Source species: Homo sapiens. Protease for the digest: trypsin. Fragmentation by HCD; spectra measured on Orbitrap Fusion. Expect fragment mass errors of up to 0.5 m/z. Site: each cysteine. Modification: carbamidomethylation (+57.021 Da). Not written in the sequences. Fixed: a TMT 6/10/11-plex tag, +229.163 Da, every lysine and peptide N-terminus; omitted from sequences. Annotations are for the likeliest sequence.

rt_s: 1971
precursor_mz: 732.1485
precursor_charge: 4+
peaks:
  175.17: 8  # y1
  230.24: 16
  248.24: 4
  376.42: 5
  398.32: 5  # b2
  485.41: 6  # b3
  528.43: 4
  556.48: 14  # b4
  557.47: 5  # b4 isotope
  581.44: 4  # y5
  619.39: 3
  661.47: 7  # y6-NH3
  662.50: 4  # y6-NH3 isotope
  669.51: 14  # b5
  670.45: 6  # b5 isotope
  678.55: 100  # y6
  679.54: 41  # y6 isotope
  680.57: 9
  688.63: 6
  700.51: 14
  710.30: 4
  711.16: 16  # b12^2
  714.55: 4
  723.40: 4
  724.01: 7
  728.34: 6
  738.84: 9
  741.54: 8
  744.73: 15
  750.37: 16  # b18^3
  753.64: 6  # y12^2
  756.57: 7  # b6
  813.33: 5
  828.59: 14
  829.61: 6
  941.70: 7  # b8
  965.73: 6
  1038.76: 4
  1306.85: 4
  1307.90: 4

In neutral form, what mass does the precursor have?
Neutral mass = 4 × (m/z − 1.00728) = 2924.565 Da.

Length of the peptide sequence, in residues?
24 residues in total.

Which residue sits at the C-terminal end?
R, that is, arginine.

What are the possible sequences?
1. PASAISGQNNNHSGNKPDPPPVLR | very strong

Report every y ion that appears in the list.
y1, y5, y6 and y12.

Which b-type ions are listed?
b2, b3, b4, b5, b6, b8, b12 and b18.